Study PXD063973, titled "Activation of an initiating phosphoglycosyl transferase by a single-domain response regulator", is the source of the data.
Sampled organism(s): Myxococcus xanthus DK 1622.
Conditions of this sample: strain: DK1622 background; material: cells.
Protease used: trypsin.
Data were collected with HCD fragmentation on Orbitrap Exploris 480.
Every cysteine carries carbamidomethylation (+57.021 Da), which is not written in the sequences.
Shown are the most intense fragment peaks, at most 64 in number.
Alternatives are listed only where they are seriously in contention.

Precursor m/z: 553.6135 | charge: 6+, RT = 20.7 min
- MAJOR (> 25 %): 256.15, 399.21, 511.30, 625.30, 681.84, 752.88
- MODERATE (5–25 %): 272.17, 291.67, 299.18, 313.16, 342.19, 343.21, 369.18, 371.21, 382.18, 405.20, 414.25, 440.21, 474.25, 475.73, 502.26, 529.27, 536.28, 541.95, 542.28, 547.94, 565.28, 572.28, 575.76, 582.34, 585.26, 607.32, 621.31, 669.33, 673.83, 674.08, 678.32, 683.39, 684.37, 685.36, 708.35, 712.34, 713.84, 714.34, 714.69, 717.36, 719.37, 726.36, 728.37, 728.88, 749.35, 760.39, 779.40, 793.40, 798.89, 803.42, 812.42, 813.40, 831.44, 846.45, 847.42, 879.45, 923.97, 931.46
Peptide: RGQGPETTIVHHAAPAPVAASVGVEYTAPAAPR with a calcium ion in place of two protons (+37.947 Da); the site is not settled 0.90
Source protein: Biotin carboxyl carrier protein of acetyl-CoA carboxylase (accB, Q1D0B8)
Taxon: Myxococcus xanthus
Peak identities: y5^2 (256.15), y2 (272.17), y6^2 (291.67), b6^2 (313.16), b3 (342.19), y3 (343.21), a4 (371.21), b4-NH3 (382.18), b4 (399.21), b8-H2O^2 (405.20), y4 (414.25), y5 (511.30), b16^3 (541.95), PETTI internal (542.28), y6 (582.34), y11^2 (585.26), b18^3 (607.32), b6 (625.30), y13^2 (678.32), y7 (683.39), b7-H2O (708.35), y14^2 (713.84), y22^3 (714.34), b14-H2O^2 (719.37), b7 (726.36), b14^2 (728.37), y15^2 (749.35), y16^2 (798.89), b16-H2O^2 (803.42), b16^2 (812.42), y8 (846.45), y17^2 (847.42), y19^2 (931.46)